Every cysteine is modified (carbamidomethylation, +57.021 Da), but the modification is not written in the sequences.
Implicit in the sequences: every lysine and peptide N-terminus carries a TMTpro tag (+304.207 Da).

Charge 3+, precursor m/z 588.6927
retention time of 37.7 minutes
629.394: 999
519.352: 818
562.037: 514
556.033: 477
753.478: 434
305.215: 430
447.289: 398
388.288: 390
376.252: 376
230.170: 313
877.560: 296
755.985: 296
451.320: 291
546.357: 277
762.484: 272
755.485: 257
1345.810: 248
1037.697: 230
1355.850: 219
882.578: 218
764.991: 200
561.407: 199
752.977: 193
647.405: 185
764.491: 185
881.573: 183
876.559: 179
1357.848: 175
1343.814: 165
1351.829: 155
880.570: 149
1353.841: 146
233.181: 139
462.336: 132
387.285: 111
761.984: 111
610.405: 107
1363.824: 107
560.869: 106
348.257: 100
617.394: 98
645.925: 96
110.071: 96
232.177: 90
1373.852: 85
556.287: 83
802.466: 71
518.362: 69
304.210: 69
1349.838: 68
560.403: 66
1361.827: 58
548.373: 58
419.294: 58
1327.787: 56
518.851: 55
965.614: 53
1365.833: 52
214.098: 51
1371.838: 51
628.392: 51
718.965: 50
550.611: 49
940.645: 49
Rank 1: AAVT[Phospho]PGKK (almost certain)
Modifications: phosphorylation on T4
Calculated monoisotopic mass: 1763.0528 Da
Error: +2.0 ppm
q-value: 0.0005
Protein match: Nucleolin (NCL, P19338)
Protein positions: 81-88
Protein's organism: Homo sapiens
Peaks accounted for:
451.320  y(1)
940.645  y(3)
1037.697  y(4)
519.352  y(4)^2
376.252  b(1)
447.289  b(2)
546.357  b(3)
560.869  y(5)-H3PO4^2
610.405  y(6)-H3PO4^2
645.925  y(7)-H3PO4^2
629.394  b(4)-H3PO4
348.257  a(1)
419.294  a(2)
518.362  a(3)
556.033  precursor-H3PO4^3
305.215  whole tag

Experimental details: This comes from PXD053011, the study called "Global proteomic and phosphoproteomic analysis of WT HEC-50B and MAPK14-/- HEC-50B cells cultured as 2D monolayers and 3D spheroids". Sample source (organism): Homo sapiens. Sample conditions: strain: HEC-50B; material: cells; time: 12 days culture; extract: phosphopeptides (Fe-NTA enrichment); mixed conditions: wild type and MAPK14 knockout, 2D monolayer and 3D spheroid; fraction: 3. Enzyme used for proteolysis: trypsin. Recorded with HCD fragmentation (instrument: Orbitrap Exploris 480).